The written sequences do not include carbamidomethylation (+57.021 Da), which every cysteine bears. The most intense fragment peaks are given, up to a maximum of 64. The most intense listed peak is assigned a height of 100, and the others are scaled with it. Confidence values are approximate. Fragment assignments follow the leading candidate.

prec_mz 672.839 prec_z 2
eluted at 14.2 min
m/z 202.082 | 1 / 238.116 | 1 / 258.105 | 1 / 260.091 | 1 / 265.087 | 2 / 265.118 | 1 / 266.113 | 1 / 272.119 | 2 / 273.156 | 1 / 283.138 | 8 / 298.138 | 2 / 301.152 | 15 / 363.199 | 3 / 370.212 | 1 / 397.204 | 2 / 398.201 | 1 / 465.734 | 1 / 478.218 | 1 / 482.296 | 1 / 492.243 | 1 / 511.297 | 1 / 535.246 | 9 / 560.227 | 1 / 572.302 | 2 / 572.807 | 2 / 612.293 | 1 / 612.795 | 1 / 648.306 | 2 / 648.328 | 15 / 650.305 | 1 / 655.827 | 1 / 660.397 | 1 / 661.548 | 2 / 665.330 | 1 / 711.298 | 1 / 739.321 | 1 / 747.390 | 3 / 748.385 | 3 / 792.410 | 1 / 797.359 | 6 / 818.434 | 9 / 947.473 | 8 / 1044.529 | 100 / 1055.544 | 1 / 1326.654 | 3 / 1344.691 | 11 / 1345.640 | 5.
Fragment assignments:
- y10, 1044.53
- b3, 301.15
- y6, 648.33
- y8, 818.43
- y5, 535.25
- b3-H2O, 283.14
- y9, 947.47
- y3, 363.20
- y7, 747.39
- y11++ M+1, 572.81
- internal PEA, 298.14
- y11++, 572.30
- internal VPEA, 397.20
- b2, 202.08
- a3, 273.16
- y4, 478.22
- b4, 398.20
- y9-NH3++, 465.73
Putative peptide: NSVPEAVLGDSTR
Certainty: 99%
Modified residues: none
Chemical formula: C55H93N17O22
Calculated monoisotopic mass: 1343.6681 Da
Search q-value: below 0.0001
Protein: Alpha-1,2-fucosyltransferase (Amuc_2087, B2UPL8)
Protein positions: 255-267
Species: Akkermansia muciniphila

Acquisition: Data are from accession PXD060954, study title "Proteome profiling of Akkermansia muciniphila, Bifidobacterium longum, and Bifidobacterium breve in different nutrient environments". Species: Akkermansia muciniphila ATCC BAA-835. Sample details: strain: ATCC BAA-835; treatment: monoculture; medium: BHI base medium; material: cell pellet; time: 24 h. Proteolytic enzyme: trypsin. Run on timsTOF Pro.